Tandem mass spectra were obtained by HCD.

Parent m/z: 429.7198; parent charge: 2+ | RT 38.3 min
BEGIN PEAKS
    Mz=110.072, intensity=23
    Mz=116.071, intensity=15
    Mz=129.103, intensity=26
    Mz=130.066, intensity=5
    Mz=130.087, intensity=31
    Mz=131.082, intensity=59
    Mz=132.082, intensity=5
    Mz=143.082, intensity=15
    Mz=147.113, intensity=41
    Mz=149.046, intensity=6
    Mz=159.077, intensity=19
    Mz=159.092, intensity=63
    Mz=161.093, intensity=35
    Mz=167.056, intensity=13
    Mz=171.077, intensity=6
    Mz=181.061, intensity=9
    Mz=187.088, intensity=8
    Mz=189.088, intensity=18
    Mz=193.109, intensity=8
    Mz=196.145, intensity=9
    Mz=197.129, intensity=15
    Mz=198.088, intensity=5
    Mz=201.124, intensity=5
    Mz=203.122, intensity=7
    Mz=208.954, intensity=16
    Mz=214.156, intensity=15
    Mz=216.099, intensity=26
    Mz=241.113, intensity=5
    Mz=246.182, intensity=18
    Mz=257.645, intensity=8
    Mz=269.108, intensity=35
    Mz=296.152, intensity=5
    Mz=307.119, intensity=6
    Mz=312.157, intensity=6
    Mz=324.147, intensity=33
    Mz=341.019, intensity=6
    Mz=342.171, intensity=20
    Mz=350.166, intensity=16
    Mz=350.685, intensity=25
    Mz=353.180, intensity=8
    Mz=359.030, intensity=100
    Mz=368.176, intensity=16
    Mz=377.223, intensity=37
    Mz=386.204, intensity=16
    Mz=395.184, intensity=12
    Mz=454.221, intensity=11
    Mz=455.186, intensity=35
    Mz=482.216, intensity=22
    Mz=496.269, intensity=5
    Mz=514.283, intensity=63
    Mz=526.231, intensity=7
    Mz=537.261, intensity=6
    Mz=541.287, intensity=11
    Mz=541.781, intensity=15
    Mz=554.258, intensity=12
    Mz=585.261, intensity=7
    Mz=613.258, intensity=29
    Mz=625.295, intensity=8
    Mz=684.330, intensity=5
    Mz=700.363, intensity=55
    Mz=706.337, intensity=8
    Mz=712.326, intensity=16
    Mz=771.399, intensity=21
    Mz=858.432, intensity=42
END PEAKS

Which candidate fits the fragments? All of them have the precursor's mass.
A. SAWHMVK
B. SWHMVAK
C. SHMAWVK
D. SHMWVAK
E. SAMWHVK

Answer: A (SAWHMVK). The matched b and y ions number 13 for A, 4 for B, 6 for C, 4 for D and 9 for E.

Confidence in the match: very high
Marked peaks:
m/z 110.072: immonium H
m/z 129.103: y(1)-H2O
m/z 130.087: y(1)-NH3
m/z 131.082: a(2)
m/z 147.113: y(1)
m/z 159.077: b(2)
m/z 159.092: immonium W
m/z 241.113: int. HM-CO
m/z 246.182: y(2)
m/z 257.645: y(4)(2+)
m/z 269.108: int. HM
m/z 296.152: int. WH-CO
m/z 324.147: int. WH
m/z 342.171: y(5)-NH3(2+)
m/z 350.685: y(5)(2+)
m/z 368.176: int. HMV
m/z 377.223: y(3)
m/z 386.204: y(6)(2+)
m/z 395.184: int. AWH
m/z 454.221: a(4)
m/z 455.186: int. WHM
m/z 482.216: b(4)
m/z 496.269: y(4)-H2O
m/z 514.283: y(4)
m/z 554.258: int. WHMV
m/z 585.261: a(5)
m/z 613.258: b(5)
m/z 684.330: a(6)
m/z 700.363: y(5)
m/z 712.326: b(6)
m/z 771.399: y(6)
m/z 858.432: p